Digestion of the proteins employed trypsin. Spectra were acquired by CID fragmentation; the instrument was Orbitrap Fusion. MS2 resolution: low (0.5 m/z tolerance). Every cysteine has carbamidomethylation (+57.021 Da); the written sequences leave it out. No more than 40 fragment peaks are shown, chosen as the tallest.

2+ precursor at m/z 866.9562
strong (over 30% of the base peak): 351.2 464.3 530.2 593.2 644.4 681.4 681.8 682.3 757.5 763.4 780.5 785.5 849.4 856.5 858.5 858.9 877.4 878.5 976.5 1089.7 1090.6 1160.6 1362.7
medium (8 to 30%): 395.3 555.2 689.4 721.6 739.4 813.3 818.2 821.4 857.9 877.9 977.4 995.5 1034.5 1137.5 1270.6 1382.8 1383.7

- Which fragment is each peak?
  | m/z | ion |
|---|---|
| 351.2 | y3 |
| 464.3 | y4 |
| 593.2 | y5 |
| 763.4 | y7 |
| 877.4 | y8 |
| 976.5 | y9 |
| 1089.7 | y10 |
| 1160.6 | y11 |
| 644.4 | b6 |
| 757.5 | b7 |
| 856.5 | b8 |
| 1382.8 | b13 |
| 689.4 | y6-NH3 |
| 555.2 | b5-H2O |
| 739.4 | b7-H2O |
| 857.9 | precursor-H2O++ |
| 977.4 | y9 isotope |
| 1090.6 | y10 isotope |

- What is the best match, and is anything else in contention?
  TTEQIALVNGLEIGM(ox)K [99%]

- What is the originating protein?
  Pyruvate kinase (AB1Y20_019140, A0AB34JQV2), residues 178 to 193.

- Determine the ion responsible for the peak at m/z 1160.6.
  Identity of m/z 1160.6: y11 - the last 11 residues (ALVNGLEIGMK), charge 1+.

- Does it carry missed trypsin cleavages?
  The peptide contains none.